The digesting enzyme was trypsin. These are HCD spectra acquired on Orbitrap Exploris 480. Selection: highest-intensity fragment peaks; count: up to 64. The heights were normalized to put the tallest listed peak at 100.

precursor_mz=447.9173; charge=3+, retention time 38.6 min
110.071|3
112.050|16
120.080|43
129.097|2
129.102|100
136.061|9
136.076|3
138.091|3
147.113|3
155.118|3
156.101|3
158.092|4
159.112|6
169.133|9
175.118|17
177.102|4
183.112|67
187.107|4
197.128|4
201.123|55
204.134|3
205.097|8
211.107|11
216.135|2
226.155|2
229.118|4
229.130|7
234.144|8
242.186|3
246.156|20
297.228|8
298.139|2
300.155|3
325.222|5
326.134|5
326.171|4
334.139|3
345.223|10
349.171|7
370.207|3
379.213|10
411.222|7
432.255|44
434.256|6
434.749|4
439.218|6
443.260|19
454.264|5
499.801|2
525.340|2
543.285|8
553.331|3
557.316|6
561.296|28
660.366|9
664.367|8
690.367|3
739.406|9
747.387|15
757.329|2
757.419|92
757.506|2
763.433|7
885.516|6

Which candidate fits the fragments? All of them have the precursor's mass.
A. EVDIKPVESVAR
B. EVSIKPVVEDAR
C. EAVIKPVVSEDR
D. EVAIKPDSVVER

Which one? A, EVDIKPVESVAR.

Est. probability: 99%
Matched peaks:
158.092  y1-NH3+
159.112  internal-SV-CO
169.133  internal-PV-CO
175.118  y1+
187.107  internal-SV
197.128  internal-PV
201.123  a2+
211.107  b2-H2O+
226.155  internal-KP
229.118  b2+
229.130  y2-NH3+
242.186  internal-IK
246.156  y2+
325.222  internal-KPV
326.134  b3-H2O+
326.171  internal-PVE
345.223  y3+
370.207  y7-H2O++
379.213  y7++
432.255  y4+
434.256  y8-H2O++
434.749  y8-NH3++
439.218  b4-H2O+
443.260  y8++
454.264  internal-DIKP
499.801  y9++
543.285  y5-H2O+
557.316  y10++
561.296  y5+
660.366  y6+
664.367  b6-H2O+
739.406  y7-H2O+
757.419  y7+
763.433  b7-H2O+
885.516  y8+